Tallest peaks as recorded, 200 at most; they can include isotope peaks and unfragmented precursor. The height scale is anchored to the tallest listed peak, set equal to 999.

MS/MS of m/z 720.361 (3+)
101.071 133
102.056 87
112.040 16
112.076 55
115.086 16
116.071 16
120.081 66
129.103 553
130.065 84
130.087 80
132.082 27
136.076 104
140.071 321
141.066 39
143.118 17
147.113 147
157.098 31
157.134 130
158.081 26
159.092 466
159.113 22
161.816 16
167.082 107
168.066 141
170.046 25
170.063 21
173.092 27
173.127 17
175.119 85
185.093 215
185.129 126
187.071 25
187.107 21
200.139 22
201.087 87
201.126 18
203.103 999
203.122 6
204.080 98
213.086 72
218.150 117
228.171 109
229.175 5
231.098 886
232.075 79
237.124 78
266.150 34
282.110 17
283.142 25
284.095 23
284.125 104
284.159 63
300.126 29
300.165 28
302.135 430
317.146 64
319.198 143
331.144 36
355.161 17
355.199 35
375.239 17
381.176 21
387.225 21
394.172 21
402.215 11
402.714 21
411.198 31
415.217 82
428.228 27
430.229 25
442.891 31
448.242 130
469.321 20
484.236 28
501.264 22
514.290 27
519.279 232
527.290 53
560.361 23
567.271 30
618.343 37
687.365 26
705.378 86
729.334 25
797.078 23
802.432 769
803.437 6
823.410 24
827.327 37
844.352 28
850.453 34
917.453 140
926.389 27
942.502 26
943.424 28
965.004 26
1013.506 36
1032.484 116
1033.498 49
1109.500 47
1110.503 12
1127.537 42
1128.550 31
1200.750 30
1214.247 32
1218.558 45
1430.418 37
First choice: TEAIVKGNQWDDPSVAETAK
Match probability: 99%
Modified residues: none; Chemical formula: C93H147N25O34; Calculated monoisotopic mass: 2158.0542 Da; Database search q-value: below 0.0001; Measured neutral mass: 2158.061 Da; Stretches of unproven order: T1-E2, K6-Q9
Matched peaks: 203.103 is a_2 | 231.098 is b_2 | 802.432 is y_8 | 129.103 is y_1-18 | 159.092 is imm. W | 302.135 is b_3 | 519.279 is y_5 | 185.093 is int. PS | 147.113 is y_1 | 319.198 is y_3 | 917.453 is y_9 | 101.071 is imm. Q | 157.134 is int. AI-28 | 448.242 is y_4 | 185.129 is int. AI | 218.150 is y_2 | 1032.484 is y_10 | 228.171 is int. VK | 167.082 is int. PS-18 | 284.125 is b_3-18 | 201.087 is int. EA | 102.056 is imm. E | 705.378 is y_7 | 415.217 is b_4 | 130.087 is y_1-17 | 213.086 is b_2-18 | 284.159 is int. PSV | 1218.558 is y_11 | 618.343 is y_6 | 355.199 is int. PSVA | 266.150 is int. PSV-18 | 157.098 is int. PS-28 | 300.165 is int. KGN | 173.092 is int. TA | 428.228 is int. KGNQ | 514.290 is b_5 | 687.365 is y_7-18 | 430.229 is y_4-18 | 159.113 is int. SV-28 | 501.264 is y_5-18 | 200.139 is y_2-18 | 387.225 is a_4 | 187.107 is int. SV | 201.126 is y_2-17 | 803.437 is y_8 13C | 229.175 is int. VK 13C

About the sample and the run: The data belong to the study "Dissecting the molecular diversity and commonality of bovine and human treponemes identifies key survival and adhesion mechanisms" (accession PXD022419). The sample: material: cell pellet. Digestion enzyme: trypsin. Instrument for these spectra: Q Exactive.